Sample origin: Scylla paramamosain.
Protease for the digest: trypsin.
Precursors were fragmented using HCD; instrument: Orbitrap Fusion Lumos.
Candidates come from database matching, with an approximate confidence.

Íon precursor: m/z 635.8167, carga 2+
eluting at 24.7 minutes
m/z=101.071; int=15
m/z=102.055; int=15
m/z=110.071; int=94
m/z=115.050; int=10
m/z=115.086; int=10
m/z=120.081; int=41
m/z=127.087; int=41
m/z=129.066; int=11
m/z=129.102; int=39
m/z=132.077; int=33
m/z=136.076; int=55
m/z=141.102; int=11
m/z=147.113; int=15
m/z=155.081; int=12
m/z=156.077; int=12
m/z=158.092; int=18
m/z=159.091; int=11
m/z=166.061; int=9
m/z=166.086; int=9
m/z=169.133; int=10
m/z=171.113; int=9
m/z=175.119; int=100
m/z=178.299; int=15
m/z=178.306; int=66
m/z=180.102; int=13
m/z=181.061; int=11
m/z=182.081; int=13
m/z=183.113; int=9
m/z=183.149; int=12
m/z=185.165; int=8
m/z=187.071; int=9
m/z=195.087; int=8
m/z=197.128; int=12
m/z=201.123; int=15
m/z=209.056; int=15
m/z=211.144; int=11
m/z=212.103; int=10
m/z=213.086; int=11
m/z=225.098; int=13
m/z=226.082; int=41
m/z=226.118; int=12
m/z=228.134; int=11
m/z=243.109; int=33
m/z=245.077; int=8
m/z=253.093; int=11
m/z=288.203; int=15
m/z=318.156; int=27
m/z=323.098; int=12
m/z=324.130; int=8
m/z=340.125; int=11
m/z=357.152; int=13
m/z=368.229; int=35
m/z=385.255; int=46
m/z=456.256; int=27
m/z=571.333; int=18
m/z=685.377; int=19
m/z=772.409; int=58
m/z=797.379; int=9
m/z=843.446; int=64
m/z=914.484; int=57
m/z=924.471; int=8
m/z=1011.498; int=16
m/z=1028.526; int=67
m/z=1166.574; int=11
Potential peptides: {"NQNAASNWPLR": 0.99}
Modified residues: none
Elemental formula: C54H83N19O17
Calculated mass: 1269.6214 Da
Share of listed intensity explained: 46%
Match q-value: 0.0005
Protein match: Sulfatase N-terminal domain-containing protein (O3P69_000844, A0AAW0USB5)
Taxon: Scylla paramamosain
Observed mass: 1269.619 Da
Cleavage: one end was not made by the enzyme
Ions assigned: y1 175.12, y2 288.20, y3 385.26, y4 571.33, y5 685.38, y6 772.41, y7 843.45, y8 914.48, y9 1028.53, b2 243.11, b3 357.15, y1-NH3 158.09, y3-NH3 368.23, y9-NH3 1011.50, b2-H2O 225.10, b2-NH3 226.08, b3-NH3 340.13, PL-CO internal 183.15, PL internal 211.14, Imm-Q 101.07, Imm-W 159.09